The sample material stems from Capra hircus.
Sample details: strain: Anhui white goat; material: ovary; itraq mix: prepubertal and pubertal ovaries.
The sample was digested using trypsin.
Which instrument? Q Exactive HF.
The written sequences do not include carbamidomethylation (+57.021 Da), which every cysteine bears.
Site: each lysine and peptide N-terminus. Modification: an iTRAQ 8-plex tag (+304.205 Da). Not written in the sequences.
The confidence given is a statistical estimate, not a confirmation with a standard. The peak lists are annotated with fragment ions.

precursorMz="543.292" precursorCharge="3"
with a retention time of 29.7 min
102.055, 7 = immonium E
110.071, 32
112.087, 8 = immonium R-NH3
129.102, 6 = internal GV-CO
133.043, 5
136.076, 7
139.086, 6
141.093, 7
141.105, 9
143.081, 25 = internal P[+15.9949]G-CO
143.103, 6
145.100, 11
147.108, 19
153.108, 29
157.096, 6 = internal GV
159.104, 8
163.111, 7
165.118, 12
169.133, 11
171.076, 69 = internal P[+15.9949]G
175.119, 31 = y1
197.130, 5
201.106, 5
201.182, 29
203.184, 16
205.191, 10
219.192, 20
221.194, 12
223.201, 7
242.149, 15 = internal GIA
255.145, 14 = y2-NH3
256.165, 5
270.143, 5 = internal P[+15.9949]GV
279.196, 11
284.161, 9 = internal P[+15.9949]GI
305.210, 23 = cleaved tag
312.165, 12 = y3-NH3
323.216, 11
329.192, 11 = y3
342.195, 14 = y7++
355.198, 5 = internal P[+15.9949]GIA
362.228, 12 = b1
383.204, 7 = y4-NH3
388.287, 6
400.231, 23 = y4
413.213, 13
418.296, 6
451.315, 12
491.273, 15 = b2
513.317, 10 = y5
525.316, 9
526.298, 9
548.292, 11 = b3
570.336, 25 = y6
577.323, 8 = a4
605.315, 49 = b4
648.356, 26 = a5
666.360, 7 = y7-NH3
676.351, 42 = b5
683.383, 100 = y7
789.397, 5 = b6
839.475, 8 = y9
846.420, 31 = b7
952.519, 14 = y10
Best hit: GEGGAP[+15.9949]GVP[+15.9949]GIAGPR
Match confidence: probable
PTMs: oxidation on P6 and oxidation on P9; Intensity explained: 65%; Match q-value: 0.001; Observed mass: 1626.854 Da